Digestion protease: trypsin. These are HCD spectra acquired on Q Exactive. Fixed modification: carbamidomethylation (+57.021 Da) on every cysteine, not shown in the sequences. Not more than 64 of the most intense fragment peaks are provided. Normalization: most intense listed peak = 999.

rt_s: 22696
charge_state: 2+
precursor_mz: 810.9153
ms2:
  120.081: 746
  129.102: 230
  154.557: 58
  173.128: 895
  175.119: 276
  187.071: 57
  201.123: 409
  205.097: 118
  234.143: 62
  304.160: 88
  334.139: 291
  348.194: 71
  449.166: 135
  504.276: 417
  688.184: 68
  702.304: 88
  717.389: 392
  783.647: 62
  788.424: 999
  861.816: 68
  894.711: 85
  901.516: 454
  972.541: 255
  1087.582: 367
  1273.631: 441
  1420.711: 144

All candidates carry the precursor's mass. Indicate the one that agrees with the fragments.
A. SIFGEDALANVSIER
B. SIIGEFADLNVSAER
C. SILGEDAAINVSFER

A; SIFGEDALANVSIER.

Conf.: 99%
Ion assignments: 120.081 -> imm. F, 173.128 -> a2, 175.119 -> y1, 187.071 -> internal-GE, 201.123 -> b2, 205.097 -> internal-FG, 304.160 -> y2, 334.139 -> internal-FGE, 348.194 -> b3, 449.166 -> internal-FGED, 504.276 -> y4, 702.304 -> b7-H2O, 717.389 -> y6, 788.424 -> y7, 901.516 -> y8, 972.541 -> y9, 1087.582 -> y10, 1273.631 -> y12, 1420.711 -> y13